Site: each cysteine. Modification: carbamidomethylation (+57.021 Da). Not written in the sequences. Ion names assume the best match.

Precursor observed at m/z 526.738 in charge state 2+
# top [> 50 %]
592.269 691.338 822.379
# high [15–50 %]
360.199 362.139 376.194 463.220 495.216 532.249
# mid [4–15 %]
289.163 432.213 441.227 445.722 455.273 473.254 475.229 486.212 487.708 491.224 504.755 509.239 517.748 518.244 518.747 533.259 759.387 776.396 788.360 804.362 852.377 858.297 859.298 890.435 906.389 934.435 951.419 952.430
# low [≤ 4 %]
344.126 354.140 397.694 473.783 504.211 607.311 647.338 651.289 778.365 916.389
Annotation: 376.194 y_3 +NSR, 491.224 y_4 +D, 592.269 y_5 +T, 691.338 y_6 +V, 822.379 y_7 +M, 951.419 y_8 +E, 362.139 b_3 +TEM, 804.362 y_7-H2O, 344.126 b_3-H2O
Possible identities:
1. TEMVTDNSR, confident, 99%
Modified residues: none
Matched intensity: 50%
Bond coverage: 6 of 8
Precursor neutral mass: 1051.461 Da
Order not fixed by the main ion series: N7-R9
Probable second peptide in the scan: EDDYHTDPAGDAGGR/3 at m/z 525.88, with 289.163 y_3, 360.199 y_4, 475.229 y_5, 532.249 y_6

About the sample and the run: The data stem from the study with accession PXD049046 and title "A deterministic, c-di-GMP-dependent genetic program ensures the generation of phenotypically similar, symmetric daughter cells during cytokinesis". Sample from Myxococcus xanthus. The sample: material: cells; treatment: biotin 100 µM and cephalexin 35 µg/ml; time: 4 h; medium: 1% CTT liquid medium; extract: streptavidin enrichment of biotinylated proteins, on-bead tryptic digest. The digest was prepared with trypsin. Run on Orbitrap Exploris 480, fragmented with HCD.